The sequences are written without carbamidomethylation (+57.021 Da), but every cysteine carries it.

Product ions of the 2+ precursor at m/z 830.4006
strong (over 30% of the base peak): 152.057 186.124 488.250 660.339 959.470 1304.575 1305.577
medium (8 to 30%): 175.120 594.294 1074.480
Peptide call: GLGKTEDQGNATPSER
Confidence: 90%
Monoisotopic mass: 1658.7860 Da
Mass error: +0.4 ppm
Share of listed intensity explained: 83%
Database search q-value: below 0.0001
Protein's organism: Ruegeria pomeroyi
Observed mass: 1658.787 Da
Residues whose order the peaks leave open: G1-K4, T5-E6, Q8-N10, A11-T12, P13-E15
Annotation: y1 (175.120) | int. GK (186.124) | y4 (488.250) | y6 (660.339) | y9 (959.470) | y10 (1074.480) | y12 (1304.575) | y12 isotope (1305.577)

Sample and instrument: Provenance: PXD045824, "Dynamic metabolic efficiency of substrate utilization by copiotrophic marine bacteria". The study covers Alteromonas macleodii and Ruegeria pomeroyi DSS-3. The sample: strain: DSS-3; material: cells; medium: acetate. The protease used was trypsin. Measurements were performed with Orbitrap Fusion as the instrument.